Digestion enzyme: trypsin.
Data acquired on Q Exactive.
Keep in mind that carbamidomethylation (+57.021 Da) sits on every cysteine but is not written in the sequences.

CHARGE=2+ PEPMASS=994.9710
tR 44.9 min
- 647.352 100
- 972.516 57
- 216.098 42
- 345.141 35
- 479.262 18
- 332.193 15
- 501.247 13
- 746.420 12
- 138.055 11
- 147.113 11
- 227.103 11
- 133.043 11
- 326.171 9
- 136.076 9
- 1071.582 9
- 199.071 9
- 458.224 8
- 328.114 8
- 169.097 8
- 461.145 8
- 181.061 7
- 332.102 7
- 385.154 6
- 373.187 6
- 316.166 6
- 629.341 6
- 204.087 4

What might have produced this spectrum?
SQELCGNEVPEVPAFGQK (confident)

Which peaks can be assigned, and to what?
647.352 = y6+, 972.516 = y9+, 216.098 = b2+, 345.141 = b3+, 479.262 = y4+, 332.193 = y3+, 501.247 = int. PAFGQ, 746.420 = y7+, 147.113 = y1+, 227.103 = int. PE, 133.043 = imm(C(cam)), 326.171 = int. EVP, 1071.582 = y10+, 199.071 = b2-NH3+, 458.224 = b4+, 328.114 = b3-NH3+, 169.097 = int. PA, 461.145 = int. CGNE, 332.102 = int. CGN, 373.187 = int. PAFG, 316.166 = int. PAF

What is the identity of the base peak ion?
Assignment for m/z 647.352: y6+, i.e. the last 6 residues (PAFGQK), charge 1+.

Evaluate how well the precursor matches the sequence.
Theoretical m/z = 994.9727, thus error = -1.8 ppm.

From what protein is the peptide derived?
Pregnancy zone protein (LOC100061763, F6REX3), residues 885 to 902.